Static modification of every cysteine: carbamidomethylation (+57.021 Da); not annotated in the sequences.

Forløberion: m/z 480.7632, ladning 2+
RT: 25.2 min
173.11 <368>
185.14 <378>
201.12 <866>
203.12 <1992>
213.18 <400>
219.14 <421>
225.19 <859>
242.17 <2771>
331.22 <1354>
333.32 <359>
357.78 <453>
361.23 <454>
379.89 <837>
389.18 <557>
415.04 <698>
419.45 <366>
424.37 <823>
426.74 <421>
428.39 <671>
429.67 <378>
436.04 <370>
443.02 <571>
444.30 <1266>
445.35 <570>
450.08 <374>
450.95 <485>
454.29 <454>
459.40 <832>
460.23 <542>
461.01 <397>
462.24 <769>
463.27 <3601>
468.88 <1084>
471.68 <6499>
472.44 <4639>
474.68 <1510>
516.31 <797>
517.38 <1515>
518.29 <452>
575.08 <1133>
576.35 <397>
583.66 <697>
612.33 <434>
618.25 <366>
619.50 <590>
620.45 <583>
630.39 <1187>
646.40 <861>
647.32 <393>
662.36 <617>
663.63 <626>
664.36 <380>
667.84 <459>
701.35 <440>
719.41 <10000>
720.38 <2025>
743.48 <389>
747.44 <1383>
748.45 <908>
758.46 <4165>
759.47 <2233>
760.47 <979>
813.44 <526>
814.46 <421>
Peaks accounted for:
| m/z | ion |
|---|---|
| 719.41 | y7 |
| 471.68 | prec-18^2+ |
| 758.46 | b7 |
| 242.17 | b2 |
| 759.47 | b7 M+1 |
| 720.38 | y7 M+1 |
| 203.12 | y2 |
| 517.38 | b5 |
| 331.22 | y3 |
| 444.30 | y4 |
| 630.39 | b6 |
| 225.19 | b2-17 |
| 379.89 | b7^2+ |
| 424.37 | y8^2+ |
| 662.36 | y6 |
| 518.29 | b5 M+1 |
| 701.35 | y7-18 |
| 612.33 | b6-18 |
| 185.14 | y2-18 |
Leading candidate: LQGSMLKPS, probability 99%
Intensity explained: 54% | Bond coverage: 6 of 8 | Species: Homo sapiens | Observed mass: 959.512 Da | Peptide ends: one end was not made by the enzyme

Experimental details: The sample was taken from Homo sapiens. Sample conditions: method: Orbitrap Fusion Lumos, trypsin digest, CID. The proteins were cleaved with trypsin. Spectra were acquired by CID fragmentation. Fragment tolerance: 0.5 m/z.